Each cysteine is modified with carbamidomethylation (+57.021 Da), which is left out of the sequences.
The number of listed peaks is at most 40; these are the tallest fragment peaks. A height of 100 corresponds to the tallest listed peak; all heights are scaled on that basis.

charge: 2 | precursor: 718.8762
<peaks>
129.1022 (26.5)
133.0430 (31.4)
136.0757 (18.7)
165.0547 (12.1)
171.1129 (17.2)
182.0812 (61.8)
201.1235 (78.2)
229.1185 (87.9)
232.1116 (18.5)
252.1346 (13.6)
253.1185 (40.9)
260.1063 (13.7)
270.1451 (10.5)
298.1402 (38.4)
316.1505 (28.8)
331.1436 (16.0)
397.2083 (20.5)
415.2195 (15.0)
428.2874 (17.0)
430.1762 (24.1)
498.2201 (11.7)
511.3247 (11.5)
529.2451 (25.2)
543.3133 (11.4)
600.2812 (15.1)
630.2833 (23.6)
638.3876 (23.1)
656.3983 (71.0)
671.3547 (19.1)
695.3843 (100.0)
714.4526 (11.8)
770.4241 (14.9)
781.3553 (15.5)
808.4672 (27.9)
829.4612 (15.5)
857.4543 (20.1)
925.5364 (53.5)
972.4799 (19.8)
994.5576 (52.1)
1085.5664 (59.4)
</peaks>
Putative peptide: VESVKIPTACVAY
Confidence: 0.99
Close rivals: none close
Mods: only the fixed ones; Elemental formula: C64H105N15O20S; Precursor mass error: -0.2 ppm; Precursor neutral mass: 1435.738 Da; Residues the ladder does not order: V1-E2, P7-A9
Assigned peaks: 229.1185 (b2), 201.1235 (a2), 656.3983 (b6), 182.0812 (y1), 1085.5664 (b10), 925.5364 (b9), 253.1185 (y2), 298.1402 (b3-H2O), 133.0430 (imm. C(cam)), 316.1505 (b3), 529.2451 (int. PTACV), 430.1762 (int. PTAC), 638.3876 (b6-H2O), 397.2083 (b4-H2O), 136.0757 (imm. Y), 232.1116 (int. CV-CO), 171.1129 (int. VA), 428.2874 (int. SVKI), 331.1436 (int. ACV), 781.3553 (y7), 600.2812 (int. PTACVA), 415.2195 (b4), 260.1063 (int. CV), 252.1346 (int. PTA-H2O), 543.3133 (b5), 270.1451 (int. PTA)

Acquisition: Organism of origin: Caenorhabditis elegans. Conditions of this sample: strain: syp-4::ha(ie29); gfp::cosa-1(meIs8); genotype: HA-tagged SYP-4, GFP-tagged COSA-1; material: meiotic nuclei from germline; time: young adult (48 hours after L1); medium: peptone-enriched nematode growth medium with E. coli OP50; treatment: bait: anti-HA antibody (SYP-4::HA); extract: anti-HA immunoprecipitation, in-gel digestion. Peptides were produced with chymotrypsin as the protease.